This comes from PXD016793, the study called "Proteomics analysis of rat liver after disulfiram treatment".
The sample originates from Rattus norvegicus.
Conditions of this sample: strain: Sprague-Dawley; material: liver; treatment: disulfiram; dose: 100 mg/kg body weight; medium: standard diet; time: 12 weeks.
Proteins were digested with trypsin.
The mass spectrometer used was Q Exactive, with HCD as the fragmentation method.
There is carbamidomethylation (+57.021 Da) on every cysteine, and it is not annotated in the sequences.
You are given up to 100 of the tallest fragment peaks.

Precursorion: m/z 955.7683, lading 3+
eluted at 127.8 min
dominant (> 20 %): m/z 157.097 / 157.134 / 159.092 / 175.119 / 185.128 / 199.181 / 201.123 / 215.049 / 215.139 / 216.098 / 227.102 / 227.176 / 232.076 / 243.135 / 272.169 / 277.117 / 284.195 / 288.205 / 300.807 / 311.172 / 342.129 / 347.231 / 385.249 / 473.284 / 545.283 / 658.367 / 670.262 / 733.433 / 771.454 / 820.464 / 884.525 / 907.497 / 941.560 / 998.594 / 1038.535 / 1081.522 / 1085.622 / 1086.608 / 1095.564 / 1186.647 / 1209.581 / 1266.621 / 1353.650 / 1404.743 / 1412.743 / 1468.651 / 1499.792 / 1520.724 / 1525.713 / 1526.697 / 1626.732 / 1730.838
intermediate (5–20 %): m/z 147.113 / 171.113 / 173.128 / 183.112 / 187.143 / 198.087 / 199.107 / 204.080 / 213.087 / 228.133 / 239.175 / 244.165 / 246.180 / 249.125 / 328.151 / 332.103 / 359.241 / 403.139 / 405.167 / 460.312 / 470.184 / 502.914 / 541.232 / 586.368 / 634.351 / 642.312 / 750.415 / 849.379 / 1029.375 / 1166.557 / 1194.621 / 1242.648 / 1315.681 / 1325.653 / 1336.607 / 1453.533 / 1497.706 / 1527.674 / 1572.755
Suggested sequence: ACGNMFGLM[Oxidation]HGTCPETSGGLLICLPR [probable]; else ACGNM[Oxidation]FGLMHGTCPETSGGLLICLPR [outside chance]
The peaks do not settle the modification site.
Modified residues: oxidation on M9
Chemical formula: C119H193N35O37S5
Calculated monoisotopic mass: 2864.2900 Da
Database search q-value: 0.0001
Protein match: Selenide, water dikinase 1 (Sephs1, A6JLZ9)
Location: 305-330
Measured neutral mass: 2864.283 Da
Order not shown by the fragments: A1-C2, G3-N4, F6-H10, G11-T12
Peak assignments, assuming the first: y1 = 175.12 | a2 = 204.08 | int. GGL = 228.13 | b2 = 232.08 | y2 = 272.17 | int. GLL = 284.20 | int. PET = 328.15 | int. CGN = 332.10 | y3 = 385.25 | b4 = 403.14 | y4 = 545.28 | y5 = 658.37 | y6 = 771.45 | y7 = 884.53 | y8 = 941.56 | y9 = 998.59 | y10 = 1085.62 | y21(2+) = 1166.56 | y11 = 1186.65 | y12 = 1315.68 | y13 = 1412.74 | b13 = 1453.53 | y14 = 1572.76 | y16 = 1730.84